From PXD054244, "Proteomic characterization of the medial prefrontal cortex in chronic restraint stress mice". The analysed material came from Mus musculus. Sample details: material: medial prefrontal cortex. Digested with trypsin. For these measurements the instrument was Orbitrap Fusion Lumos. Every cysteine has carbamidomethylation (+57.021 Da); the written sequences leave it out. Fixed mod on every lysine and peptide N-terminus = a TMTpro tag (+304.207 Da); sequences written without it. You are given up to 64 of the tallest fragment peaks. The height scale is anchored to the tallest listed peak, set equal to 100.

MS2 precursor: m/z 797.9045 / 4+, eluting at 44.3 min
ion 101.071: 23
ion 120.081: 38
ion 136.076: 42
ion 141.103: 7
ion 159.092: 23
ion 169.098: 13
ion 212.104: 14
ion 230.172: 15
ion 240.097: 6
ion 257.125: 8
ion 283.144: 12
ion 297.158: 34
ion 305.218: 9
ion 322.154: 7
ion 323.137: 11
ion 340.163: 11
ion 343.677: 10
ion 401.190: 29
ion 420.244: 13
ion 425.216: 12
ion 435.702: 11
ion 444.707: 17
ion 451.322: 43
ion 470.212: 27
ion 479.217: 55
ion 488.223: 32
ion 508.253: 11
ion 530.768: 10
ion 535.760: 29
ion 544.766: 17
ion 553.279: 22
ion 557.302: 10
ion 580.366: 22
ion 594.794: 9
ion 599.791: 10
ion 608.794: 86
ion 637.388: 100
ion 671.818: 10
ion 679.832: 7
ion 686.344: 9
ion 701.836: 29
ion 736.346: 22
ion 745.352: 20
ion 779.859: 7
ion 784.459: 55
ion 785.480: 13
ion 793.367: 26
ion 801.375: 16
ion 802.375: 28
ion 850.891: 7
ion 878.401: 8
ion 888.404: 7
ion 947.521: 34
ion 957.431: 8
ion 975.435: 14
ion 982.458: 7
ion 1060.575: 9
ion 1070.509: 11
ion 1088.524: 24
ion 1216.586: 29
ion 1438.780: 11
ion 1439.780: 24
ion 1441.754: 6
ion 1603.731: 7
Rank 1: DHEDSSLQWSNPAQQTLYFGEK
Certainty: secure
PTMs: only the fixed ones; Intensity explained: 82%; Backbone bonds with an ion: 16 of 21; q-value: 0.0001; Taxon: Mus musculus; Neutral mass: 3187.589 Da; Order not fixed by the main ion series: P12-L17
Identified fragments:
ion 101.071: 23 [immonium Q]
ion 120.081: 38 [immonium F]
ion 136.076: 42 [immonium Y]
ion 141.103: 7 [internal PA-CO]
ion 159.092: 23 [immonium W]
ion 169.098: 13 [internal PA]
ion 212.104: 14 [internal NP]
ion 230.172: 15 [?]
ion 240.097: 6 [?]
ion 257.125: 8 [internal QQ]
ion 283.144: 12 [internal NPA]
ion 297.158: 34 [internal PAQ]
ion 305.218: 9 [cleaved tag]
ion 322.154: 7 [?]
ion 323.137: 11 [?]
ion 340.163: 11 [?]
ion 343.677: 10 [b3²⁺]
ion 401.190: 29 [b4²⁺]
ion 420.244: 13 [b1]
ion 425.216: 12 [internal PAQQ]
ion 435.702: 11 [b5-H2O²⁺]
ion 444.707: 17 [b5²⁺]
ion 451.322: 43 [y1]
ion 470.212: 27 [?]
ion 479.217: 55 [b6-H2O²⁺]
ion 488.223: 32 [b6²⁺]
ion 508.253: 11 [?]
ion 530.768: 10 [?]
ion 535.760: 29 [b7-H2O²⁺]
ion 544.766: 17 [b7²⁺]
ion 553.279: 22 [?]
ion 557.302: 10 [b2]
ion 580.366: 22 [y2]
ion 594.794: 9 [?]
ion 599.791: 10 [b8-H2O²⁺]
ion 608.794: 86 [b8²⁺]
ion 637.388: 100 [y3]
ion 671.818: 10 [?]
ion 679.832: 7 [?]
ion 686.344: 9 [b3]
ion 701.836: 29 [b9²⁺]
ion 736.346: 22 [b10-H2O²⁺]
ion 745.352: 20 [b10²⁺]
ion 779.859: 7 [?]
ion 784.459: 55 [y4]
ion 785.480: 13 [?]
ion 793.367: 26 [b11-H2O²⁺]
ion 801.375: 16 [b4]
ion 802.375: 28 [b11²⁺]
ion 850.891: 7 [?]
ion 878.401: 8 [?]
ion 888.404: 7 [b5]
ion 947.521: 34 [y5]
ion 957.431: 8 [b6-H2O]
ion 975.435: 14 [b6]
ion 982.458: 7 [?]
ion 1060.575: 9 [?]
ion 1070.509: 11 [b7-H2O]
ion 1088.524: 24 [b7]
ion 1216.586: 29 [b8]
ion 1438.780: 11 [?]
ion 1439.780: 24 [?]
ion 1441.754: 6 [?]
ion 1603.731: 7 [b11]